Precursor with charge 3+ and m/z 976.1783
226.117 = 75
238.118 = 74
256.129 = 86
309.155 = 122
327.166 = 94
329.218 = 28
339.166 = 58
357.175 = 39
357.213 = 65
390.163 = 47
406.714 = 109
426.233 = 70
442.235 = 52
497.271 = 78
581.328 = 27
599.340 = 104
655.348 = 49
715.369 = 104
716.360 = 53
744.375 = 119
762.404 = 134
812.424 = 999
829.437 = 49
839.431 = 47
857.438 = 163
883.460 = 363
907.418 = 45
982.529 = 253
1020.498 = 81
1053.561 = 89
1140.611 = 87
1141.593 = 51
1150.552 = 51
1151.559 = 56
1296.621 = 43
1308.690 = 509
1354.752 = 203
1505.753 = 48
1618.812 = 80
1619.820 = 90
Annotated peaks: y7 at 715.369; y8 +P at 812.424; y8++ at 406.714; y9 +A at 883.460; y9++ at 442.235; y10 +V at 982.529; y11 +A at 1053.561; y12 +S at 1140.611; y14 +PA at 1308.690; b4 at 357.213; b6 +LE at 599.340; b7 +Y at 762.404; b10 +PEY at 1151.559; b14 at 1505.753; b15 +L at 1618.812; b3-H2O at 226.117; b6-H2O at 581.328; a4 at 329.218; PAS-H2O internal at 238.118; PAS internal at 256.129; PASA internal at 327.166; PGPS internal at 339.166; EYP internal at 390.163; PASAV internal at 426.233; PASAVA internal at 497.271; b15 13C at 1619.820
Possible sequences: {"ATALLEYPEYSGPLLPASAVAPGPSALDR": 0.90}
Mods: none; Molecular formula: C133H208N32O42; Theoretical neutral mass: 2925.5124 Da; Precursor mass error: +0.2 ppm; Share of listed intensity explained: 77%; Cleavages seen: 12 of 28; Protein match: FAST kinase domain-containing protein 4 (TBRG4, Q969Z0); Protein positions: 459-487; Organism: Homo sapiens; Neutral mass: 2925.513 Da

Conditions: The sample was prepared from Homo sapiens. Recorded for this sample: strain: K562; treatment: none (nuclear proteome); extract: nuclear extract, FASP digest; method: label-free, SAX fractionation; fraction: SAX pH 3. Fragment ions were generated by HCD.